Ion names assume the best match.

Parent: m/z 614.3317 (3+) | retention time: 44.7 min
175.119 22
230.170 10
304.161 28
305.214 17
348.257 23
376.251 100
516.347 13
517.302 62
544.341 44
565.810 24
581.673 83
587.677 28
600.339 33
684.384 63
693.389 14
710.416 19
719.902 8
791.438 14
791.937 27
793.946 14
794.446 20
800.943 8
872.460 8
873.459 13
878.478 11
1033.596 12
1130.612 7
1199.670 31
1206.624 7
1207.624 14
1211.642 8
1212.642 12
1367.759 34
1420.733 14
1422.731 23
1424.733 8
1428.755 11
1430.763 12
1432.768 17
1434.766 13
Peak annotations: 376.25: b1, 581.67: precursor-H3PO4^3, 684.38: y10-H3PO4^2, 517.30: y6^2, 544.34: b3, 1367.76: y10-H3PO4, 600.34: y8-H3PO4^2, 1199.67: y8-H3PO4, 304.16: y2, 348.26: a1, 175.12: y1, 710.42: b5-H3PO4, 305.21: tag ion, 516.35: a3, 1033.60: y6
Proposed peptides:
1. (tmtpro)-APAPS(ph)PAK(tmtpro)EER (99%)
Modifications: a TMTpro tag on the N-terminus, phosphorylation on S5 and a TMTpro tag on K8 | Chemical formula: C65[13C]14H132N17[15N]4O26P | Precursor mass error: -0.5 ppm | Share of listed intensity explained: 63% | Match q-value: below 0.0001 | Source protein: Paralemmin-1 (PALM, O75781) | Residues: 120-130 | Taxon: Homo sapiens | Measured neutral mass: 1839.973 Da | Residues the ladder does not order: P2-A3, P4-S5, P6-E9

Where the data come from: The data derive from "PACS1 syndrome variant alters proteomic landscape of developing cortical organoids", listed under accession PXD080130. Source species: Homo sapiens. Organoids were sonicated and digested with trypsin on S-Traps, then labelled in five TMTpro 16-plexes with a pooled reference channel. Peptides were split for high-pH reverse-phase fractionation (8 fractions) and Fe-NTA phosphopeptide enrichment (5 fractions), then analysed on an Orbitrap Fusion Lumos. The sample: material: cortical organoids. Digestion protease: trypsin. For these measurements the instrument was Orbitrap Fusion Lumos and fragmentation was done by HCD.